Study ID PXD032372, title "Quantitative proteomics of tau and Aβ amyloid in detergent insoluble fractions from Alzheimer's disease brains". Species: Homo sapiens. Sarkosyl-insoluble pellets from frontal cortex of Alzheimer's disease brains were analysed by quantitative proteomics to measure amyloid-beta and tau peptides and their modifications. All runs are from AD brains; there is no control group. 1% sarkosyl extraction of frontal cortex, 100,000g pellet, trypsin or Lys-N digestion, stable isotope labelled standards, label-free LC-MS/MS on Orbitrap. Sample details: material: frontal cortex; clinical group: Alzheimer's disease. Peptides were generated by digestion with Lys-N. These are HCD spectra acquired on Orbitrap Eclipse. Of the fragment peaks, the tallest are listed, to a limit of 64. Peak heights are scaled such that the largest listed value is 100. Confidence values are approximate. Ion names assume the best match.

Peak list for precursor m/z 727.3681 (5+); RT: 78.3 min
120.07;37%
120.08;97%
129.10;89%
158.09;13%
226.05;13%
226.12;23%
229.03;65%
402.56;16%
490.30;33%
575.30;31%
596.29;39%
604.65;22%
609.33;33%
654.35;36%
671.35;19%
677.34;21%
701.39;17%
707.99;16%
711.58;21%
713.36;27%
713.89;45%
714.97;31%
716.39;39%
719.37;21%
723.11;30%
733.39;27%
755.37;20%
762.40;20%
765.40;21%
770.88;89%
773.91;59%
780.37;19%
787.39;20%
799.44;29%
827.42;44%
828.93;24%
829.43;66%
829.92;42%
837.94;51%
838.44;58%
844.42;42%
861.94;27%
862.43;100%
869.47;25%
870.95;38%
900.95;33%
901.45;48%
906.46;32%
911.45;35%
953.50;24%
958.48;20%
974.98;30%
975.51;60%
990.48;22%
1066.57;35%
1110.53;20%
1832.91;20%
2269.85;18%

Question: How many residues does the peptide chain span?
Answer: Its length is 31 residues.

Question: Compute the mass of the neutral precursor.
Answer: Neutral mass = 5 × (m/z − 1.00728) = 3631.804 Da.

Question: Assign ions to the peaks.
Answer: 120.07 y1 +T; 490.30 y4 +LRT; 733.39 y6 +NE; 862.43 y7 +E; 975.51 y8 +L; 609.33 y10^2 +NK; 716.39 y12^2 +TI; 773.91 y13^2 +D; 837.94 y14^2 +Q; 911.45 y15^2 +M[Oxidation]; 990.48 y17^2 +SA; 869.47 b7; 713.36 b12^2; 770.88 b13^2 +D; 827.42 b14^2 +I; 870.95 b15^2 +S; 906.46 b16^2 +A; 604.65 b16^3; 844.42 y7-18; 958.48 y8-17; 765.40 y13-17^2; 828.93 y14-18^2; 829.43 y14-17^2; 120.08 b2-18^2; 861.94 b15-18^2; 838.44 y14^2 13C

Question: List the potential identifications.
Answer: KQLQELEDKQNADISAM[Oxidation]QDTINKLENELRTT (confidence 99%)

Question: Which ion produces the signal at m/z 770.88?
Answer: The peak at m/z 770.88 is assigned to b13^2, which represents the first 13 residues (KQLQELEDKQNAD), charge 2+.

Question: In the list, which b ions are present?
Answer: b7, b12, b13, b14, b15 and b16.

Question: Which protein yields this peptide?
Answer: Neurofilament light polypeptide (NEFL, P07196), residues 331 to 361.

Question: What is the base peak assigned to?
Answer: Identity of m/z 862.43: y7 - the last 7 residues (ENELRTT), charge 1+.